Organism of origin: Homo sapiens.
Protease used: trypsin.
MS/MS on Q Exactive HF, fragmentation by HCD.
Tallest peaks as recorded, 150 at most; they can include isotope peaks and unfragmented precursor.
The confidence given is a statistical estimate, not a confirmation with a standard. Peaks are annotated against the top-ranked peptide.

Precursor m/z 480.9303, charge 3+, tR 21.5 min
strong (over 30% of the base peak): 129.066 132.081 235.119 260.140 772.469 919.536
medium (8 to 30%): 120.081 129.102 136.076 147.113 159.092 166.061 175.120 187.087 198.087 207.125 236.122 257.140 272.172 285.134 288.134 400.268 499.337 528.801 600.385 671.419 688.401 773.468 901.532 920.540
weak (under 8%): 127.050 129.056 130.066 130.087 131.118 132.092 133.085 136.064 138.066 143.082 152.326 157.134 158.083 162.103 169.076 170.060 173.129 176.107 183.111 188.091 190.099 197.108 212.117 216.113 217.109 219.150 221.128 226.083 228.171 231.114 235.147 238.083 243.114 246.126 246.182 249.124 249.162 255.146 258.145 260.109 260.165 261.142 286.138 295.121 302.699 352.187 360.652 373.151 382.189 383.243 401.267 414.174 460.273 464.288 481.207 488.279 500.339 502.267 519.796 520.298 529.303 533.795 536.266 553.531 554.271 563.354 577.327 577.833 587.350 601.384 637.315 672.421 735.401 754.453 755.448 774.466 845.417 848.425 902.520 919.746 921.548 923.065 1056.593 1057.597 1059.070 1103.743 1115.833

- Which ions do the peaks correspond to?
  175.120 is y1; 272.172 is y2; 400.268 is y3; 499.337 is y4; 600.385 is y5; 671.419 is y6; 772.469 is y7; 919.536 is y8; 460.273 is y8++; 1056.593 is y9; 528.801 is y9++; 577.327 is y10++; 288.134 is b2; 255.146 is y2-NH3; 383.243 is y3-NH3; 754.453 is y7-H2O; 755.448 is y7-NH3; 901.532 is y8-H2O; 902.520 is y8-NH3; 519.796 is y9-H2O++; 260.140 is a2; 207.125 is internal PH-CO; 221.128 is internal FT-CO; 228.171 is internal VK; 231.114 is internal FT-H2O; 235.119 is internal PH; 249.124 is internal FT; 257.140 is internal HF-CO; 285.134 is internal HF; 382.189 is internal PHF; 554.271 is internal PHFTA; 120.081 is imm. F; 159.092 is imm. W; 236.122 is internal PH M+1; 258.145 is internal HF-CO M+1; 261.142 is a2 M+1; 286.138 is internal HF M+1; 401.267 is y3 M+1; 500.339 is y4 M+1; 520.298 is y9-H2O++ M+1; 529.303 is y9++ M+1; 577.833 is y10++ M+1; 601.384 is y5 M+1; 672.421 is y6 M+1; 773.468 is y7 M+1; 774.466 is y7 M+2; 920.540 is y8 M+1; 921.548 is y8 M+2; 1057.597 is y9 M+1

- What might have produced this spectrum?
  TWPHFTATVKPR, probability 98%

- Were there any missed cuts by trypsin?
  Zero.

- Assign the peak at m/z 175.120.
  Ion y1 is the peak at m/z 175.120: the last residue (R), charge 1+.